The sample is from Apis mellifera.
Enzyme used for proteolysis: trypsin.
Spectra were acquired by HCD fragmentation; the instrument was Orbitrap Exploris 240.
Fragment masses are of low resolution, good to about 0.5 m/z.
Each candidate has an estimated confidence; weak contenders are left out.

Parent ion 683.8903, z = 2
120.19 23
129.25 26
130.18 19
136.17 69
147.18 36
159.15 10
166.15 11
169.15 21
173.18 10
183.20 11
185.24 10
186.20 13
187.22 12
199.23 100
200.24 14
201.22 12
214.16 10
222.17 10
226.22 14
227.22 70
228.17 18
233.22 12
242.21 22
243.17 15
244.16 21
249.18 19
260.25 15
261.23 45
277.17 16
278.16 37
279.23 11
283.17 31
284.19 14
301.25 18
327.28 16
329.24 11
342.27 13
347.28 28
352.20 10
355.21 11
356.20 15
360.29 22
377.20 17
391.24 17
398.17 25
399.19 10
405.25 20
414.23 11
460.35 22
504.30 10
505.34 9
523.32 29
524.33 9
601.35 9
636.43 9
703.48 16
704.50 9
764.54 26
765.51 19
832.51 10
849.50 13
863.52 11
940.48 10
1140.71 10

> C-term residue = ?
Lysine (K).

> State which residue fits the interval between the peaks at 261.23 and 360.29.
The distance between the peaks is 99.06, which fits the residue mass of valine (V), 99.07.

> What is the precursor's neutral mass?
Evaluating 2 × (m/z − 1.00728) gives 1365.766 Da.

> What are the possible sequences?
1) ILYNVGAIYVNK (99%)

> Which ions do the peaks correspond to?
129.25 is y1-H2O, 136.17 is immonium Y, 147.18 is y1, 199.23 is a2, 227.22 is b2, 244.16 is y2-NH3, 261.23 is y2, 342.27 is y3-H2O, 360.29 is y3, 504.30 is b4, 523.32 is y4, 524.33 is y4 M+1, 636.43 is y5, 703.48 is a7, 764.54 is y7, 863.52 is y8, 1140.71 is y10